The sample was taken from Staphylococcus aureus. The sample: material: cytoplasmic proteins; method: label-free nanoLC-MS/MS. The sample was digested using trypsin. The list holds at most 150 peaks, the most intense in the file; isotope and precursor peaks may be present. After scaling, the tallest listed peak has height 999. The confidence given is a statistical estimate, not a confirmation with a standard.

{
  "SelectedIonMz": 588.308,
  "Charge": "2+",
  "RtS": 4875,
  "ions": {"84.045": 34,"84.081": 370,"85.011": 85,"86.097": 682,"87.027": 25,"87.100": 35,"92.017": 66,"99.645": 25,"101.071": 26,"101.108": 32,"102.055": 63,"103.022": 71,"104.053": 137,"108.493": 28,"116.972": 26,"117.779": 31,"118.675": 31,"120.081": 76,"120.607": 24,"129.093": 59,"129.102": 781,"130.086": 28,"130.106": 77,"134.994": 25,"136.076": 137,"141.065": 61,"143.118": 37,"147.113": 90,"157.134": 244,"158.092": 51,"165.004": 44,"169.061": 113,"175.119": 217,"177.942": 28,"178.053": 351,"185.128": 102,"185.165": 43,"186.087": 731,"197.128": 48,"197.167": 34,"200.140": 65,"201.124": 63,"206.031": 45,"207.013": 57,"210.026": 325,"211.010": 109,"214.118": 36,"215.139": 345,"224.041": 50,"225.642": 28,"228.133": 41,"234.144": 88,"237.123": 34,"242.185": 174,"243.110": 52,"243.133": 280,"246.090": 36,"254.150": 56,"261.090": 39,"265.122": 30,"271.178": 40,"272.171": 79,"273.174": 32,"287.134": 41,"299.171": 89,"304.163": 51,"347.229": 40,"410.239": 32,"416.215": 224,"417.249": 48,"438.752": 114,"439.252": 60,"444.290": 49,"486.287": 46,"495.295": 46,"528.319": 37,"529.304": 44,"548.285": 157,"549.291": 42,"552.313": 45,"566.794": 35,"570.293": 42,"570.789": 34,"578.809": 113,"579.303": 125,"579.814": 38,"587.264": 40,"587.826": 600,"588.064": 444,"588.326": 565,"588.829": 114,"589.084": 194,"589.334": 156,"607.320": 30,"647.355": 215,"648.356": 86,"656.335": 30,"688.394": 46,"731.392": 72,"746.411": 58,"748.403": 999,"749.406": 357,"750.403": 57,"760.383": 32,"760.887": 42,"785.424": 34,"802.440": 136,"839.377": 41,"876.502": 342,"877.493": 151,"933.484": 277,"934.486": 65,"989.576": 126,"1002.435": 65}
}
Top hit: LEMNVNQLSK
Assignment confidence: very strong, 99%
Modified residues: none; Elemental formula: C49H86N14O17S; Monoisotopic mass: 1174.6016 Da; Share of listed intensity explained: 26%; Backbone bonds with an ion: 6 of 9; Protein match: Replication initiation control protein YabA (yabA, Q99WB7); Species: Staphylococcus aureus; Observed mass: 1174.601 Da; Order not shown by the fragments: L1-E2, V5-Q7
Annotation: 129.102 [y1-H2O]; 86.097 [L/I immonium]; 84.081 [K-NH3 immonium]; 215.139 [a2]; 243.133 [b2]; 933.484 [y8]; 104.053 [M immonium]; 802.440 [y7]; 579.303 [prec-H2O^2+]; 147.113 [y1]; 234.144 [y2]; 130.106 [y1-H2O 13C]; 934.486 [y8 13C]; 102.055 [E immonium]; 688.394 [y6]; 347.229 [y3]; 87.100 [L/I immonium 13C]; 84.045 [E-H2O immonium]; 101.108 [K immonium]; 130.086 [y1-NH3]; 101.071 [Q immonium]
Probably co-isolated: ANLKTVMIER/2 at m/z 587.83, with 175.119 [y1]; 186.087 [b2]; 299.171 [b3]; 304.163 [y2]; 548.285 [y4]; 647.355 [y5]; 748.403 [y6]; 876.502 [y7]; 989.576 [y8]